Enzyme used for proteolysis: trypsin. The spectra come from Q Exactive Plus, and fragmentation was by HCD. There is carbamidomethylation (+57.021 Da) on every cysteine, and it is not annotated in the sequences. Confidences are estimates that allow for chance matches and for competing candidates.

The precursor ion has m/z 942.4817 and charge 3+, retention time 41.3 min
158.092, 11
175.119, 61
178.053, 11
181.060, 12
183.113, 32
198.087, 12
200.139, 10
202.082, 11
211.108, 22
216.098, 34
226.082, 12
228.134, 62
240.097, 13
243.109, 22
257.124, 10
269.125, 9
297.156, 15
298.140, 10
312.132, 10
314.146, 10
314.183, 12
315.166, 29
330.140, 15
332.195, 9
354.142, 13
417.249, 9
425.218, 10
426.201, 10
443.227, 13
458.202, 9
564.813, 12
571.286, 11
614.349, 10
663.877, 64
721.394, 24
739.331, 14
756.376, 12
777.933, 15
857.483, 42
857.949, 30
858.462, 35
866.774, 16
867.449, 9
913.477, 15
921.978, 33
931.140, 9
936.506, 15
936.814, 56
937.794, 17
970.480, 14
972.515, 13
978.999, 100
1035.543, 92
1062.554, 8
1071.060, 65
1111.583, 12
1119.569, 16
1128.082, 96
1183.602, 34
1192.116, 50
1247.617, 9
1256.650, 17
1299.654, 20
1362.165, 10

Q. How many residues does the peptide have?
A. The peptide is 24 residues long.

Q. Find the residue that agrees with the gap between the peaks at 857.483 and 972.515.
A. The gap equals 115.032 and corresponds to aspartate (D), which has a residue mass of 115.027.

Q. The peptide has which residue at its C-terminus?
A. R = arginine.

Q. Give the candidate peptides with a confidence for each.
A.
#1 LNSQQNALNQCIDVVRDQQALLER: confident

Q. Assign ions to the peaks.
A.
158.092 → y1-NH3
175.119 → y1
198.087 → int(SQ-H2O)
200.139 → a2
202.082 → int(NS)
211.108 → b2-NH3
216.098 → int(SQ)
228.134 → b2
243.109 → int(QN)
257.124 → int(QQ)
297.156 → b3-H2O
298.140 → b3-NH3
312.132 → int(NSQ-H2O)
314.146 → int(QNA)
315.166 → b3
330.140 → int(NSQ)
417.249 → y3
425.218 → b4-H2O
426.201 → b4-NH3
443.227 → b4
458.202 → int(NSQQ)
564.813 → y9^2
571.286 → b5
614.349 → y10^2
663.877 → y11^2
721.394 → y12^2
739.331 → b7-NH3
756.376 → b7
777.933 → y13^2
857.483 → y7
857.949 → y14^2
866.774 → y22^3
913.477 → y15-NH3^2
921.978 → y15^2
936.814 → precursor-NH3^3
970.480 → y16-NH3^2
972.515 → y8
978.999 → y16^2
1035.543 → y17^2
1062.554 → y18-NH3^2
1071.060 → y18^2
1111.583 → y9-NH3
1119.569 → y19-NH3^2
1128.082 → y19^2
1183.602 → y20-NH3^2
1192.116 → y20^2
1247.617 → y21-NH3^2
1299.654 → y22^2